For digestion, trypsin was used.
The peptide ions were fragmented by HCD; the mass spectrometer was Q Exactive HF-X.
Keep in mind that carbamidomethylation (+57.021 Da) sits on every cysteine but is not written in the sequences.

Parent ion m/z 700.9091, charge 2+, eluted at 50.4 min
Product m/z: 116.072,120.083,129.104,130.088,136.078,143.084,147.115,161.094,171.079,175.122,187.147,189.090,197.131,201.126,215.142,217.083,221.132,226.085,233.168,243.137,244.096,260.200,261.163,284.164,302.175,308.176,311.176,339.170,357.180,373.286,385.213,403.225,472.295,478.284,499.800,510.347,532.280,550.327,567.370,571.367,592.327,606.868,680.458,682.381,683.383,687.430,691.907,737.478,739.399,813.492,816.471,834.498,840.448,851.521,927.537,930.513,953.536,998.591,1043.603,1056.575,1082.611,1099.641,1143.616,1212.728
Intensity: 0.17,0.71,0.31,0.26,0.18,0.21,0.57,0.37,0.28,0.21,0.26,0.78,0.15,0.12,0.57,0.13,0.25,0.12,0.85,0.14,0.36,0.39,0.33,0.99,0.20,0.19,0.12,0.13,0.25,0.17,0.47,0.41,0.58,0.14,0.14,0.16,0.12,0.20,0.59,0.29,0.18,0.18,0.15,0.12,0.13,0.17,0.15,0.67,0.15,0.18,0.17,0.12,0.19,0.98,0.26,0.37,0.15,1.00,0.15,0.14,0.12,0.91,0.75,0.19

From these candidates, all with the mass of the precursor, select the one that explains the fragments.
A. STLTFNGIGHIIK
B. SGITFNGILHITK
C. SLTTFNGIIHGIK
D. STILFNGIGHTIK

Option A, STLTFNGIGHIIK.

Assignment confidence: 0.99
Interpreted peaks:
y9 998.591
b3-H2O 284.164
y8 851.521
y10 1099.641
b2 189.090
immonium F 120.083
y7 737.478
y5 567.370
y1 147.115
TL internal 215.142
b4-H2O 385.213
b4 403.225
y2 260.200
a2 161.094
y1-H2O 129.104
b2-H2O 171.079
y1-NH3 130.088
TL-CO internal 187.147
b3 302.175
y10++ 550.327
y11 1212.728
IGH internal 308.176
y11++ 606.868
y3 373.286
y4 510.347
y6 680.458
TL-H2O internal 197.131
parent-H2O++ 691.907
y9++ 499.800
b5-H2O 532.280
y8-NH3 834.498
y10-NH3 1082.611